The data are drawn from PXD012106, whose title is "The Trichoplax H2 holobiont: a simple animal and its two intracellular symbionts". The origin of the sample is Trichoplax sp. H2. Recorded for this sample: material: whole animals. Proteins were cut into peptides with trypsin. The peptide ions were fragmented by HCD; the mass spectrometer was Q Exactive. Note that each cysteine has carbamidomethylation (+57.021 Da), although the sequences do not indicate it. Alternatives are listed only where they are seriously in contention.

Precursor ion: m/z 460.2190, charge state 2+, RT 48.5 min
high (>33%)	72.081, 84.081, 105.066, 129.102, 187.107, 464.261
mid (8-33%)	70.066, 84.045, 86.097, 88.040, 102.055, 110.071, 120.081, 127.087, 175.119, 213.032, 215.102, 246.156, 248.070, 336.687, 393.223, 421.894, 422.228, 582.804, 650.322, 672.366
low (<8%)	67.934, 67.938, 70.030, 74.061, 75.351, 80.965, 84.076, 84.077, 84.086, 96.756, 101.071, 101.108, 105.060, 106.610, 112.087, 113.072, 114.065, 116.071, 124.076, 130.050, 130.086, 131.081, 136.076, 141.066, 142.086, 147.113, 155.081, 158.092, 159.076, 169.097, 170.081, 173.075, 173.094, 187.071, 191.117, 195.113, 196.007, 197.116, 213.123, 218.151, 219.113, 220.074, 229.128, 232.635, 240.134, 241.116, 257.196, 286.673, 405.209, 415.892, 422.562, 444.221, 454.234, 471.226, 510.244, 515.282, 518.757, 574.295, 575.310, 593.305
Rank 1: SCPGLTER [85%]
PTMs: only the fixed ones
Elemental formula: C36H62N12O14S
Protein match: Lysine--tRNA ligase (TRIADDRAFT_50208, B3RVL3)
Protein positions: 442-449
Observed mass: 918.423 Da
Marked peaks: y1 at 175.119 | y3 at 405.209 | y5 at 575.310 | y6 at 672.366 | y6(2+) at 336.687 | b2 at 248.070 | y1-17 at 158.092 | a2 at 220.074 | imm. P at 70.066 | imm. T at 74.061 | imm. E-18 at 84.045 | imm. L/I at 86.097 | imm. E at 102.055 | imm. R-17 at 112.087
Looks chimeric with: DVKKEEGEAFAR, 3+, precursor 460.24. Ions: b2 at 215.102 | y2 at 246.156 | y3 at 393.223 | y4 at 464.261 | y5 at 593.305 | y6 at 650.322